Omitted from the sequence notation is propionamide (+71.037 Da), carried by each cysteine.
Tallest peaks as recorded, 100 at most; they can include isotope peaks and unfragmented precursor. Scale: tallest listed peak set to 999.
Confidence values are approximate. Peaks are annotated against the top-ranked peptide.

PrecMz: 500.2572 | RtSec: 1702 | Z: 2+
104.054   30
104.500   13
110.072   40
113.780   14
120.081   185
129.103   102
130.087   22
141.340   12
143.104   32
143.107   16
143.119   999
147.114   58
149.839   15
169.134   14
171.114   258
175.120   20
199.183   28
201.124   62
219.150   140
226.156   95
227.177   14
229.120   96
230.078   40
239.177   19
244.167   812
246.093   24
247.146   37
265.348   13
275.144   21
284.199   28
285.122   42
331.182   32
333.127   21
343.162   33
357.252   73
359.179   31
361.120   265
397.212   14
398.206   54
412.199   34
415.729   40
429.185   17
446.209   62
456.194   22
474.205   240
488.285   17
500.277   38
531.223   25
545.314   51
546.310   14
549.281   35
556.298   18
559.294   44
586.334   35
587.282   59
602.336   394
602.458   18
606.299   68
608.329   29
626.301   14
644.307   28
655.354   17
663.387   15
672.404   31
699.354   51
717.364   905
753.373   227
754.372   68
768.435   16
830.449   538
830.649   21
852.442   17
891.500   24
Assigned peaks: 120.081 (imm(F)) | 175.120 (y1) | 219.150 (a2) | 247.146 (b2) | 275.144 (y4^2+) | 549.281 (y4) | 606.299 (y5) | 753.373 (y6) | 754.372 (y6 isotope) | 852.442 (y7)
Call: FVFGPNYR
ID confidence: fairly high, 90%
Lower-ranked matches: none
Modifications: none
Theoretical neutral mass: 998.4974 Da
Intensity explained: 12%
Protein: Amino acid/amide ABC transporter membrane protein 1, HAAT family (SAMN02745219_00936, A0A1M6DJR1)
Precursor neutral mass: 998.500 Da
Residues whose order the peaks leave open: P5-Y7
Further peaks fit a co-eluting peptide: GIIDGGMIPK (2+, m/z 500.78): 147.114 (y1) | 171.114 (b2) | 244.167 (y2) | 284.199 (b3) | 357.252 (y3) | 545.314 (y5) | 602.336 (y6) | 644.307 (b7) | 717.364 (y7) | 830.449 (y8)

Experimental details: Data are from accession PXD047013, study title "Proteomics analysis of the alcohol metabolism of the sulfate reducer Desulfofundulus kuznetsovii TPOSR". Biological source: Desulfofundulus sp. TPOSR. Recorded for this sample: strain: TPOSR (DSM 110707); genome: GCF_011393055.1; material: cells; treatment: lactate (20 mM) as electron donor; time: mid-exponential phase. Digestion enzyme: trypsin. The mass spectrometer used was Orbitrap Exploris 480, with HCD as the fragmentation method.